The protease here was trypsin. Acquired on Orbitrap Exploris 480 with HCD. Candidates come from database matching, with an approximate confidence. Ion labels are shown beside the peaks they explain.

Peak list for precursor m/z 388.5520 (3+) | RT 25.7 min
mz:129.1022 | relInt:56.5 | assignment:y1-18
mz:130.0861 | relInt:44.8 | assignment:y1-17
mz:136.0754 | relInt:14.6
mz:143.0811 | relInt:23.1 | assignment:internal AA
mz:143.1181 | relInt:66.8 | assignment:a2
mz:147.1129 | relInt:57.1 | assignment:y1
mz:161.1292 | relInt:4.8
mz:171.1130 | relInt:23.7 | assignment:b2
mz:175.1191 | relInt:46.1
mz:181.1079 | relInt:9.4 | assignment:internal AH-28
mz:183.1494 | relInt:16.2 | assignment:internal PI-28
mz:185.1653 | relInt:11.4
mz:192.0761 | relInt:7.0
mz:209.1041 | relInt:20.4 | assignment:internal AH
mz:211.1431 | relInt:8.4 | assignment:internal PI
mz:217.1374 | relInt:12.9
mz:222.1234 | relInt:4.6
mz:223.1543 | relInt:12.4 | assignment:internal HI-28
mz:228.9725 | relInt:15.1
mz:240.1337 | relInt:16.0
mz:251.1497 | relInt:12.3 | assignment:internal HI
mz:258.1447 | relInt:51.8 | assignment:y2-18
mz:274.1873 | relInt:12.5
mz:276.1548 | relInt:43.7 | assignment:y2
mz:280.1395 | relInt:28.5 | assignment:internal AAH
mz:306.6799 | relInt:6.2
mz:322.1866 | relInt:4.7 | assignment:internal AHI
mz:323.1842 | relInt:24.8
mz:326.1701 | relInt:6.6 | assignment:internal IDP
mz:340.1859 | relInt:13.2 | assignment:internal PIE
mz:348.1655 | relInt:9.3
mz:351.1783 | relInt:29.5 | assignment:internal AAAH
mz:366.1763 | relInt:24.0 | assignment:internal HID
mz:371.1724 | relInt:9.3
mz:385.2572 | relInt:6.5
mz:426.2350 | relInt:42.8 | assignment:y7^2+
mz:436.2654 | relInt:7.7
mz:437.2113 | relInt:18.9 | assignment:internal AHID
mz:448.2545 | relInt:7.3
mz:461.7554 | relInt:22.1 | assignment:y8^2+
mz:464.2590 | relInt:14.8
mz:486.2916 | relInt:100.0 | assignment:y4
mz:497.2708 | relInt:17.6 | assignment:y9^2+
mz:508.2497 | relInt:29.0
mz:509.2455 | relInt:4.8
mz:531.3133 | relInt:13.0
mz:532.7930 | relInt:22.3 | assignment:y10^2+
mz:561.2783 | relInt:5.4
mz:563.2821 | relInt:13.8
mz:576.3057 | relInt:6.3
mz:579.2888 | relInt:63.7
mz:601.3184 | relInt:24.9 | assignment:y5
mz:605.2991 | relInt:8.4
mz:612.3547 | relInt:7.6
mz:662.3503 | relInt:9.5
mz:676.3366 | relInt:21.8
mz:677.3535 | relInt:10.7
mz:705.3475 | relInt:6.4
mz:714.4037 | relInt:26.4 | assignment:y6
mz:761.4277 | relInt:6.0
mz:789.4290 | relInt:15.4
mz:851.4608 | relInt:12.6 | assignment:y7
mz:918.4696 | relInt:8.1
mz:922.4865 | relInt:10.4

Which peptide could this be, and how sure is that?
  VAAAHIDPIEK (99%)

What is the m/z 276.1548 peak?
The signal at m/z 276.1548 is annotated y2: the last 2 residues (EK), charge 1+.

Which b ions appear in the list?
b2.

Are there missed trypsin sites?
Zero.

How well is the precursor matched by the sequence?
Against the calculated m/z of 388.5522, the error is -0.4 ppm.